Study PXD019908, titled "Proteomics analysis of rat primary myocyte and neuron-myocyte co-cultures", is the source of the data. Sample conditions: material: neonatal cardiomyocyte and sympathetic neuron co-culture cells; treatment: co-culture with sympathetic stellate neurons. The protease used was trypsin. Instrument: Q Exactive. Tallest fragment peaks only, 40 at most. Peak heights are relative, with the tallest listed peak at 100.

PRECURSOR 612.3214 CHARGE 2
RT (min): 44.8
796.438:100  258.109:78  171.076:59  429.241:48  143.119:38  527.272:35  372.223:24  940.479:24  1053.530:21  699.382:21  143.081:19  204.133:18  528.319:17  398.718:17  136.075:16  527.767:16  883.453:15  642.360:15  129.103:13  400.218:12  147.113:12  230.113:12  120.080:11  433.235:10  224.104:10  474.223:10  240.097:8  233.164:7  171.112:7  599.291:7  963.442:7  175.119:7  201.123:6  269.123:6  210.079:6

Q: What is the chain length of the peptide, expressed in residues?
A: Length: 14 residues.

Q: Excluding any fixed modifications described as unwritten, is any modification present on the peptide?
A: Yes, the following: oxidation on P3.

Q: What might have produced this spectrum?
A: GLP[+15.9949]GSPGNVGPAGK
Estimated confidence: 90%

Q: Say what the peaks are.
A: 147.113 = y1, 204.133 = y2, 372.223 = y4, 429.241 = y5, 528.319 = y6, 642.360 = y7, 699.382 = y8, 796.438 = y9, 398.718 = y9^2, 883.453 = y10, 940.479 = y11, 1053.530 = y12, 527.272 = y12^2, 171.112 = b2, 129.103 = y1-H2O, 433.235 = y10-H2O^2, 143.119 = a2, 143.081 = internal P[+15.9949]G-CO, 171.076 = internal P[+15.9949]G, 240.097 = internal P[+15.9949]GS-H2O, 258.109 = internal P[+15.9949]GS, 269.123 = internal PGN

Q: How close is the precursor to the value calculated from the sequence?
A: The theoretical value, m/z 612.3226, yields a relative error of -1.9 ppm.